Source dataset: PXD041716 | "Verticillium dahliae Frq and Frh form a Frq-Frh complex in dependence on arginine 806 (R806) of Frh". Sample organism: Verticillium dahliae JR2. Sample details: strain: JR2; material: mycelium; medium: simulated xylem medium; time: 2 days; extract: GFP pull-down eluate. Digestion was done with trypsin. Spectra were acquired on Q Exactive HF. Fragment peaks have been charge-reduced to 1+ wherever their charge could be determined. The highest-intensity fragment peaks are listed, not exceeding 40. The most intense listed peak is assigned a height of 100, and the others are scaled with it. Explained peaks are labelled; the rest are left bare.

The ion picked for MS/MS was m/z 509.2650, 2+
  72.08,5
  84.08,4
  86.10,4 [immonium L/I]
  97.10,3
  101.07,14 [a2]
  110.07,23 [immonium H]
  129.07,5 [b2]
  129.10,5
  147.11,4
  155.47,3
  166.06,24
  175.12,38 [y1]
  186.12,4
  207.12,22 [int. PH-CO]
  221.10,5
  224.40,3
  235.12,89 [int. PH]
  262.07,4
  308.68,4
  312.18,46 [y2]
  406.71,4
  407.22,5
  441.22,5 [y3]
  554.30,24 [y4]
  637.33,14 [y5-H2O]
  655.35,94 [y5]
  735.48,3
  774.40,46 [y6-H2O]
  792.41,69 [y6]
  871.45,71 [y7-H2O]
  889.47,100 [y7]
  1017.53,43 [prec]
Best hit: GAPHTLEHR - high
Mods: none; Mass error: +0.3 ppm; Explained intensity: 90%; Bond coverage: 7 of 8; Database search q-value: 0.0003; Specificity: one end was not made by the enzyme